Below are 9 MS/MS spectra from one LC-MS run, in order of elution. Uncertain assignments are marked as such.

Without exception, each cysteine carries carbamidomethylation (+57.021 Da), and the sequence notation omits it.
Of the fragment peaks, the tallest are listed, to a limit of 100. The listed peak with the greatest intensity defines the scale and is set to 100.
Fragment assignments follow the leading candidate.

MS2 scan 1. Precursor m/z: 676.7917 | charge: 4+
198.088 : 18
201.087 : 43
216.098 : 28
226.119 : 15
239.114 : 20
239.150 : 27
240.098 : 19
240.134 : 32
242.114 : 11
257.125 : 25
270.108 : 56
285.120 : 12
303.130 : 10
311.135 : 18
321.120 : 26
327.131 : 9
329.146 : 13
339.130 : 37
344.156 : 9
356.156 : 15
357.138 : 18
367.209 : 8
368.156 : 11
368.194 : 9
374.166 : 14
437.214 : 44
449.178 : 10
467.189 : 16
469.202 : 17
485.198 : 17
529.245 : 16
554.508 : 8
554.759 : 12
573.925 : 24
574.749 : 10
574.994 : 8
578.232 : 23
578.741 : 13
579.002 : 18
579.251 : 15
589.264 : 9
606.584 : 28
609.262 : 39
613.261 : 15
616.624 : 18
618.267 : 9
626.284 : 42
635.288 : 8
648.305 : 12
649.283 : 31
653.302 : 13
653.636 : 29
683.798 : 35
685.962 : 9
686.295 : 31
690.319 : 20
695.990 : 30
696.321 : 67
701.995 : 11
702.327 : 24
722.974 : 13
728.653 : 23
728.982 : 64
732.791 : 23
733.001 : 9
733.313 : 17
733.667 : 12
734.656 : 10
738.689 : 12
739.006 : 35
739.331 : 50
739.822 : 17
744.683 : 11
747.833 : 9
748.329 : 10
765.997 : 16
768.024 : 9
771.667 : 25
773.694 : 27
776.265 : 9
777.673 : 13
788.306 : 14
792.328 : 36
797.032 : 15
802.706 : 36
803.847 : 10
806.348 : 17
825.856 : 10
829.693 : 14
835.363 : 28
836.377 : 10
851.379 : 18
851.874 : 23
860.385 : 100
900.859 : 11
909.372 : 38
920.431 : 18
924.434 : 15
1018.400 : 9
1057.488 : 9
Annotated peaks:
m/z 201.087: b2
m/z 270.108: b3-H2O
m/z 285.120: int. SSQ-H2O
m/z 303.130: int. SSQ
m/z 344.156: int. SQQ
m/z 357.138: b4-H2O
m/z 374.166: int. ASSQ
m/z 437.214: y3
m/z 469.202: int. PQQN(+0.98)
m/z 485.198: b5-H2O
m/z 529.245: y9-H3PO4^2
m/z 578.232: y9^2
m/z 606.584: y15^3
m/z 609.262: y5
m/z 613.261: b6-H2O
m/z 626.284: y11-H3PO4^2
m/z 649.283: y16^3
m/z 683.798: y12-H3PO4^2
m/z 732.791: y12^2
m/z 734.656: y18^3
m/z 747.833: y13-H3PO4^2
m/z 748.329: y13-H3PO4^2+i
m/z 776.265: y6
m/z 788.306: y13-NH3^2
m/z 792.328: y7-H3PO4
m/z 806.348: y20^3
m/z 835.363: y21^3
m/z 860.385: y15-H3PO4^2
m/z 900.859: y15-NH3^2
m/z 909.372: y15^2
m/z 920.431: y8-H3PO4
m/z 924.434: y16-H3PO4^2
m/z 1018.400: y8
m/z 1057.488: y9-H3PO4
Likeliest peptide: EASSQQQKPQQN(+0.98)GHHKNS(+79.97)GDFDR
Chance of being right: 90%
Calculated mass: 2703.1423 Da; Precursor mass error: -1.7 ppm; Bond coverage: 11 of 22; Taxon: Caenorhabditis elegans; Residues whose order the peaks leave open: E1-A2, S4-Q5, P9-Q11, N12-H14, K16-N17, G19-D20, F21-R23

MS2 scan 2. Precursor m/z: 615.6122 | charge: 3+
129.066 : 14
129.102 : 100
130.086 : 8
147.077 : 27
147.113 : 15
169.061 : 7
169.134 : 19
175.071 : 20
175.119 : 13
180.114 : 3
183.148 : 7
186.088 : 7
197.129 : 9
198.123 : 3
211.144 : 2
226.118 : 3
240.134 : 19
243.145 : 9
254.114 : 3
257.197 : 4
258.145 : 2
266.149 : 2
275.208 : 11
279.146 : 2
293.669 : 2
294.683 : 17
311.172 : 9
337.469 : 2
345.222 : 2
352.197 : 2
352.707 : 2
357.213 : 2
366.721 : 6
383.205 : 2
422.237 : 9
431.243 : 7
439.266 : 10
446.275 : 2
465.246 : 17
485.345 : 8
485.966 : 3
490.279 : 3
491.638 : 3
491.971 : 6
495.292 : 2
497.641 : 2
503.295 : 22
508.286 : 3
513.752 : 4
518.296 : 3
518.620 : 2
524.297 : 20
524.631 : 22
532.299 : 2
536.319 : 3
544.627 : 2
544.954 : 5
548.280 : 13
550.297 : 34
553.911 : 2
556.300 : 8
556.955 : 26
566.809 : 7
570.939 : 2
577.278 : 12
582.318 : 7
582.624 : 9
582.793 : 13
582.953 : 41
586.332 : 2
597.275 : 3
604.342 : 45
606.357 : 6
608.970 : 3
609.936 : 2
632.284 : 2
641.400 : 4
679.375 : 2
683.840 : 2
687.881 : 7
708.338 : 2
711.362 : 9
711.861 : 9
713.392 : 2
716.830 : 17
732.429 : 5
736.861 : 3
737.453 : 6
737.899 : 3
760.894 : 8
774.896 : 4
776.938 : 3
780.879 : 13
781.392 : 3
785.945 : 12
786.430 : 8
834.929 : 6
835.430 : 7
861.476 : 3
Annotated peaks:
m/z 169.061: b2-NH3
m/z 175.119: y1
m/z 186.088: b2
m/z 243.145: y5-H2O^2
m/z 293.669: y6-H2O^2
m/z 345.222: y3
m/z 366.721: y7^2
m/z 383.205: b4-H3PO4
m/z 422.237: y8-H2O^2
m/z 431.243: y8^2
m/z 446.275: y4
m/z 503.295: y5
m/z 582.624: precursor-H3PO4^3
m/z 582.953: precursor-H3PO4^3+i
m/z 586.332: y6-H2O
m/z 604.342: y6
m/z 716.830: y13-H3PO4^2
m/z 732.429: y7
m/z 780.879: y14-H3PO4^2
m/z 861.476: y8
Likeliest peptide: GQKS(+79.97)EEEDEKTGTGIR picked at isotope +1
Chance of being right: 99%
Calculated mass: 1842.7997 Da; Bond coverage: 8 of 15; Taxon: Caenorhabditis elegans; Residues whose order the peaks leave open: G1-Q2, K3-D8, G14-I15

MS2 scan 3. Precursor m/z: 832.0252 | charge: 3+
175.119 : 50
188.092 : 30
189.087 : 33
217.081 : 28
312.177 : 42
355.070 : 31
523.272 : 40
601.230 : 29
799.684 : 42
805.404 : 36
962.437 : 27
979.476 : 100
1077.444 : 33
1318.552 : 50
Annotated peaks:
m/z 175.119: y1
m/z 189.087: a2
m/z 217.081: b2
m/z 312.177: y2
m/z 523.272: y4
m/z 805.404: y7-H3PO4
m/z 979.476: y9-H3PO4
m/z 1077.444: y9
Likeliest peptide: SEDDNGRQTAGSVVSSNVS(+79.97)PNHR picked at isotope +1
Chance of being right: 85%
Calculated mass: 2492.0677 Da; Bond coverage: 5 of 22; Taxon: Caenorhabditis elegans; Residues whose order the peaks leave open: S1-E2, D3-V14, S15-S19, P20-N21

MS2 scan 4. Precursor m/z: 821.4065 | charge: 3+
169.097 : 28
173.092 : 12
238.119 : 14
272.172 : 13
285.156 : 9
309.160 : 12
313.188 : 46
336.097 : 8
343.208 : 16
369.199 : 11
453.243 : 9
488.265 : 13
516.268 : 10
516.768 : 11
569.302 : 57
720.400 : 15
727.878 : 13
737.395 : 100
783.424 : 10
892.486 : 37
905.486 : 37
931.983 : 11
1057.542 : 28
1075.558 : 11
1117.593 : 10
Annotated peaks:
m/z 169.097: int. AP
m/z 173.092: b2
m/z 272.172: y2
m/z 285.156: y5^2
m/z 313.188: int. PSK
m/z 336.097: int. S(+79.97)PA
m/z 343.208: y3
m/z 369.199: y7^2
m/z 453.243: y9^2
m/z 569.302: y5
m/z 737.395: y7
m/z 892.486: b10
m/z 905.486: y9
m/z 1075.558: y11-H3PO4
Likeliest peptide: TAPSKPAPAAPASAATS(+79.97)PAPAPEAPR
Chance of being right: 75%
Other contenders: TAPSKPAPAAPASAAT(+79.97)SPAPAPEAPR (15%)
Localization is not certain.
Taxon: Caenorhabditis elegans

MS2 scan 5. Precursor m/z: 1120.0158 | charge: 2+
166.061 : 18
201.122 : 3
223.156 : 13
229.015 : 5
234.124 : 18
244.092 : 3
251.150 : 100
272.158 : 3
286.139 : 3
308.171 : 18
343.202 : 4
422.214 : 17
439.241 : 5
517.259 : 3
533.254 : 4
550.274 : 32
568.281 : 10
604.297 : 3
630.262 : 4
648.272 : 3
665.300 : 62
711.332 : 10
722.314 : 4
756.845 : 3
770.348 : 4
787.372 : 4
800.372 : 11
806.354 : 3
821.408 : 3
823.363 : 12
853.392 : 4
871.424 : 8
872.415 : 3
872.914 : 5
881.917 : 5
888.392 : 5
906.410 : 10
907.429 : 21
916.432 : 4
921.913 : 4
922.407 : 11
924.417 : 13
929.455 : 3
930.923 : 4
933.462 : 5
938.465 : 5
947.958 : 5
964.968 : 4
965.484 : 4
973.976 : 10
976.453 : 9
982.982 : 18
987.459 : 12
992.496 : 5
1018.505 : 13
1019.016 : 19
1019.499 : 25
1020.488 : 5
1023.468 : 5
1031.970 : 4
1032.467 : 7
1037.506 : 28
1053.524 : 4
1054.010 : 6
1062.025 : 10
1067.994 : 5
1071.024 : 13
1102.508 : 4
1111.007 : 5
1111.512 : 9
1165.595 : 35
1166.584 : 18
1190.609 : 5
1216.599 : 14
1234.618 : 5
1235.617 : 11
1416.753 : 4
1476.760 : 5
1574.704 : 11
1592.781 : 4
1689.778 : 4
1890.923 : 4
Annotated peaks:
m/z 201.122: int. SI
m/z 223.156: a2
m/z 244.092: int. QN(+0.98)
m/z 251.150: b2
m/z 272.158: int. SIA
m/z 286.139: int. SPT
m/z 308.171: b3
m/z 343.202: y4-H2O
m/z 422.214: b4
m/z 517.259: y6-H2O
m/z 533.254: b5-NH3
m/z 550.274: b5
m/z 604.297: y7-H2O
m/z 648.272: b6-NH3
m/z 665.300: b6
m/z 722.314: b7
m/z 756.845: b14-H2O^2
m/z 800.372: b15-H2O^2
m/z 906.410: b9-H3PO4
m/z 907.429: y10
m/z 930.923: b18-H2O^2
m/z 976.453: y11-H2O
m/z 982.982: b20-H3PO4^2
m/z 987.459: b19-H2O^2
m/z 1018.505: b21-H3PO4^2
m/z 1019.499: b10-H3PO4
m/z 1023.468: b20-NH3^2
m/z 1031.970: b20^2
m/z 1032.467: b20^2+i
m/z 1071.024: precursor-H3PO4^2
m/z 1111.007: precursor-H2O^2
m/z 1111.512: precursor-NH3^2
m/z 1234.618: b12-H3PO4
m/z 1476.760: y16-H3PO4
m/z 1574.704: y16
m/z 1689.778: y17
m/z 1890.923: y20-H3PO4
Likeliest peptide: LHGNQN(+0.98)GT(+79.97)TLKSPTSSSSIAAS
Chance of being right: 90%
Calculated mass: 2238.0165 Da; Precursor mass error: +0.2 ppm; Bond coverage: 8 of 21; Taxon: Caenorhabditis elegans; Residues whose order the peaks leave open: L1-H2, T8-S12, P13-A20, A21-S22

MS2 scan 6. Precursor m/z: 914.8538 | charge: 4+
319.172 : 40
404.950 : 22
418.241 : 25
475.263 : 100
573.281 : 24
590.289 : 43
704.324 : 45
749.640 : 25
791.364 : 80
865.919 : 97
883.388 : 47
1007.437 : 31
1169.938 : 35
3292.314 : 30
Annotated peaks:
m/z 319.172: y3
m/z 418.241: y4
m/z 475.263: y5
m/z 590.289: y6
m/z 791.364: y8
m/z 1007.437: y10
Likeliest peptide: KENEY(+79.97)DDGDEASVEEDHYDDLTSESNN(+0.98)GVGSR
Chance of being right: 60%

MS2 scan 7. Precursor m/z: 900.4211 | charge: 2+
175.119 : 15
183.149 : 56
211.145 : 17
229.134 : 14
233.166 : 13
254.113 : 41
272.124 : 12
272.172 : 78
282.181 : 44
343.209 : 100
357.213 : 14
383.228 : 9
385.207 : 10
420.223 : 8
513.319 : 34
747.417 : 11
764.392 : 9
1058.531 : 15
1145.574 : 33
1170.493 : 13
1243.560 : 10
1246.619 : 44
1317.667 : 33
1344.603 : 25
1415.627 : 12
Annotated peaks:
m/z 175.119: y1
m/z 183.149: int. PI-CO
m/z 211.145: int. PI
m/z 254.113: b3-H2O
m/z 272.124: b3
m/z 272.172: y2
m/z 282.181: int. PIA
m/z 343.209: y3
m/z 357.213: a4
m/z 383.228: int. PIAT
m/z 385.207: b4
m/z 513.319: y5
m/z 747.417: y7
m/z 764.392: y15-H3PO4^2
m/z 1058.531: y10-H3PO4
m/z 1145.574: y11-H3PO4
m/z 1243.560: y11
m/z 1246.619: y12-H3PO4
m/z 1317.667: y13-H3PO4
m/z 1344.603: y12
m/z 1415.627: y13
Likeliest peptide: SSPIATSNS(+79.97)QSFGIAPR
Chance of being right: 90%
Other contenders: SSPIATSNSQS(+79.97)FGIAPR (5%)
Localization is not certain.
Calculated mass: 1798.8251 Da; Precursor mass error: +1.4 ppm; Bond coverage: 9 of 16; Taxon: Caenorhabditis elegans; Residues whose order the peaks leave open: S1-P3, S7-Q10, S11-F12, G13-I14

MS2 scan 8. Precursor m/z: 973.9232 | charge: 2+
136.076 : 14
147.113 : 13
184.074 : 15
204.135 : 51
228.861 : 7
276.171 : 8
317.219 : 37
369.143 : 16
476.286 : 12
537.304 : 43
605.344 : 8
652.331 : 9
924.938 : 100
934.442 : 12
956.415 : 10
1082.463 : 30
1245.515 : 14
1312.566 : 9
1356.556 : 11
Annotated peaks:
m/z 136.076: immonium Y
m/z 147.113: y1
m/z 204.135: y2
m/z 276.171: b2
m/z 317.219: y3
m/z 476.286: b4
m/z 537.304: y5
m/z 652.331: y6
m/z 924.938: precursor-H3PO4^2
m/z 956.415: y9
m/z 1082.463: y11-H2O
Likeliest peptide: KFSIQY(+79.97)GSGSCN(+0.98)GYLGK
Chance of being right: 90%
Calculated mass: 1945.8281 Da; Precursor mass error: +1.9 ppm; Bond coverage: 8 of 16; Taxon: Caenorhabditis elegans; Residues whose order the peaks leave open: K1-F2, S3-I4, Q5-S8, G9-C11, G13-Y14

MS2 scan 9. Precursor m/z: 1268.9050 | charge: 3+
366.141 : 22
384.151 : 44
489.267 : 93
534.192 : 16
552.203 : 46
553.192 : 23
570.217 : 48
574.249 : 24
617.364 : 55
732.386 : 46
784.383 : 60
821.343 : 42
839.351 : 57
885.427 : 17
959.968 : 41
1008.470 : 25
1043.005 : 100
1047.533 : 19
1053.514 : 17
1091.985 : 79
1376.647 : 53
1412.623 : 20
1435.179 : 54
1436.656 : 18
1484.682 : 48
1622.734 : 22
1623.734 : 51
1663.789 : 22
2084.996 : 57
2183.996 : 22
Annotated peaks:
m/z 384.151: int. PN(+0.98)GN
m/z 489.267: y5
m/z 552.203: b6-H2O
m/z 553.192: b6-NH3
m/z 570.217: b6
m/z 574.249: int. PSSSSQ
m/z 617.364: y6
m/z 732.386: y7
m/z 821.343: b9-H2O
m/z 839.351: b9
m/z 959.968: y19^2
m/z 1043.005: y21-H3PO4^2
m/z 1047.533: y10
m/z 1091.985: y21^2
m/z 1376.647: y13
m/z 1435.179: y28^2
m/z 1622.734: b17
m/z 1663.789: y16
m/z 2084.996: y21-H3PO4
Likeliest peptide: EGPN(+0.98)GNPATPSSSSQPIPS(+79.97)PSASSIAEESLDDKPSGTK
Chance of being right: 85%
Other contenders: EGPNGN(+0.98)PATPSSSSQPIPS(+79.97)PSASSIAEESLDDKPSGTK (5%)
Calculated mass: 3803.6898 Da; Precursor mass error: +0.9 ppm; Bond coverage: 11 of 37; Taxon: Caenorhabditis elegans; Residues whose order the peaks leave open: E1-N6, P7-T9, S11-I17, P18-S19, P20-A22, S23-I25, A26-E28, S29-D31, P34-K38

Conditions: Species sampled: Caenorhabditis elegans. Sample details: material: whole animals, neuronal proteins labelled by TurboID; genotype: pan-neuronal pkc-1(A160E) gain of function; pan-neuronal TurboID; time: young adult; extract: streptavidin-enriched proteins, phosphopeptides. Digestion was done with trypsin. The peptide ions were fragmented by HCD; the mass spectrometer was Q Exactive HF.